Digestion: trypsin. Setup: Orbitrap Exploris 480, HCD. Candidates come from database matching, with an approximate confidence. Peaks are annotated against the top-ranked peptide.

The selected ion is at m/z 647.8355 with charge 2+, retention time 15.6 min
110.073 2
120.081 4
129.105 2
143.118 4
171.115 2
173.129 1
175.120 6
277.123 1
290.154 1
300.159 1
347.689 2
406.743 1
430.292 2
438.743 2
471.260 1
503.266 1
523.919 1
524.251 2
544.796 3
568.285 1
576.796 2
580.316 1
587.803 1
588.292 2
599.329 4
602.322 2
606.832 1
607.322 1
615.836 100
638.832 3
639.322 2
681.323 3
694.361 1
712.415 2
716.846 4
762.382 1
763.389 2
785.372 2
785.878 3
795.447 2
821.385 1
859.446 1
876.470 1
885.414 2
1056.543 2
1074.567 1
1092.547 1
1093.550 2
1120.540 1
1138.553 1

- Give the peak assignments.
  Imm-F = 120.081, y1 = 175.120, b3 = 290.154, y7-CH4SO^2 = 406.743, y3 = 430.292, y7^2 = 438.743, y8^2 = 503.266, y9-CH4SO^2 = 544.796, y9-NH3^2 = 568.285, y9^2 = 576.796, y5-NH3 = 599.329, parent-CH4SO^2 = 615.836, parent-H2O^2 = 638.832, parent-NH3^2 = 639.322, y6-NH3 = 712.415, y7-NH3 = 859.446, y7 = 876.470, b10 = 1120.540

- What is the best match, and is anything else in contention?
  1. AAFEM[Oxidation]IGEVRR: firm, 99%